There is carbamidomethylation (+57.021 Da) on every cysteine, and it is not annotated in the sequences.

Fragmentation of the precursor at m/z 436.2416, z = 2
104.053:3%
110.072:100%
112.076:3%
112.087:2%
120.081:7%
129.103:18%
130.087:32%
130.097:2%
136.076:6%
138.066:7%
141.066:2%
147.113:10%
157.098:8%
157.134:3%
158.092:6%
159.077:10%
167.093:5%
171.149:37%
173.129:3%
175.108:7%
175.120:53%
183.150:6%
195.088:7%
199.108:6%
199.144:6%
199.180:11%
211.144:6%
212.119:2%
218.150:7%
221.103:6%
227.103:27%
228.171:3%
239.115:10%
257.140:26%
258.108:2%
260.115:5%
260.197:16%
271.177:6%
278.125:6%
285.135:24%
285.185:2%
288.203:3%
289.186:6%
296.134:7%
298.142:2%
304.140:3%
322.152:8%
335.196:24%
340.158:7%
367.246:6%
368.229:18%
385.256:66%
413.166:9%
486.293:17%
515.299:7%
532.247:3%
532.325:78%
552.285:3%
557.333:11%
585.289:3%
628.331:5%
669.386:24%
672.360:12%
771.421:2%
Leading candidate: TTHFPLR
Certainty: almost certain
Other candidates: none in contention
Mods: none
Molecular formula: C40H62N12O10
Taxon: Neurospora crassa
Order taken from the database: none
Assigned peaks:
  175.120 y(1)
  288.203 y(2)
  385.256 y(3)
  532.325 y(4)
  669.386 y(5)
  335.196 y(5)++
  340.158 b(3)
  158.092 y(1)-NH3
  271.177 y(2)-NH3
  367.246 y(3)-H2O
  368.229 y(3)-NH3
  515.299 y(4)-NH3
  322.152 b(3)-H2O
  175.108 a(2)
  183.150 int. PL-CO
  211.144 int. PL
  221.103 int. TH-H2O
  239.115 int. TH
  257.140 int. HF-CO
  285.135 int. HF
  110.072 H immonium
  112.087 R-NH3 immonium
  120.081 F immonium

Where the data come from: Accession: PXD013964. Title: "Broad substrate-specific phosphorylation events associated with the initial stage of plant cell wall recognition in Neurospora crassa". Biological source: Neurospora crassa. The sample: strain: FGSC 2489; genotype: wild type; medium: Vogel's salts, pre-grown on 2% sucrose; treatment: D-galacturonic acid + L-rhamnose; dose: 1 mM each; time: 2 minute. Protein cleavage by trypsin. Instrument of acquisition: Q Exactive.